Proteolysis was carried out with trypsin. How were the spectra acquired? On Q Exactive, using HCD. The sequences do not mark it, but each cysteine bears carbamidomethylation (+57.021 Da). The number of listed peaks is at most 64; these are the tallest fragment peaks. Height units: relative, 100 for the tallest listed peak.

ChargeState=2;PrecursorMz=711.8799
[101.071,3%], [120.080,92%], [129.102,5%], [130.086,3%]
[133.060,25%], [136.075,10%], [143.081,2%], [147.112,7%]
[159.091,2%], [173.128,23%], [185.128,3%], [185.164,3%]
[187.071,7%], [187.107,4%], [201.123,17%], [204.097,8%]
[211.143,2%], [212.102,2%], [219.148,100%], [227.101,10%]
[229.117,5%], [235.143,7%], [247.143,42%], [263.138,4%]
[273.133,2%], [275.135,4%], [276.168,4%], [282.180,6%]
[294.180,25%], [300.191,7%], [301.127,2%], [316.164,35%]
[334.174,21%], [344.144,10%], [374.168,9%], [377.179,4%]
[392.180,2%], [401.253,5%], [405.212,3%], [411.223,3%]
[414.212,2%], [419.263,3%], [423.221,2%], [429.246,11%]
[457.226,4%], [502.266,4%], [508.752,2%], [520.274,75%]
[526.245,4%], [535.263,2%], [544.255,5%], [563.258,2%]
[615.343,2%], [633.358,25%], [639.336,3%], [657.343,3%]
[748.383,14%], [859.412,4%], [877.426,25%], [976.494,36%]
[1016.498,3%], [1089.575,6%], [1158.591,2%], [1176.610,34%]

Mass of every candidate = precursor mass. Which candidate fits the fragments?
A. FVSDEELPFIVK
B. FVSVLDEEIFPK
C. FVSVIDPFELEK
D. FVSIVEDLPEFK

FVSIVEDLPEFK, labeled D. A count of matched b and y ions gives 5 for A, 7 for B, 6 for C and 12 for D.

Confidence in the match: 0.99
Annotation:
  147.112 y1
  294.180 y2
  423.221 y3
  520.274 y4
  633.358 y5
  748.383 y6
  877.426 y7
  976.494 y8
  1089.575 y9
  1176.610 y10
  247.143 b2
  334.174 b3
  129.102 y1-18
  130.086 y1-17
  276.168 y2-18
  405.212 y3-18
  502.266 y4-18
  615.343 y5-18
  859.412 y7-18
  1158.591 y10-18
  316.164 b3-18
  429.246 b4-18
  219.148 a2
  173.128 internal SI-28
  187.107 internal VS
  201.123 internal SI
  211.143 internal LP
  227.101 internal PE
  229.117 internal VE
  282.180 internal VSI-18
  300.191 internal VSI
  344.144 internal VED
  374.168 internal PEF
  457.226 internal IVED
  120.080 immonium F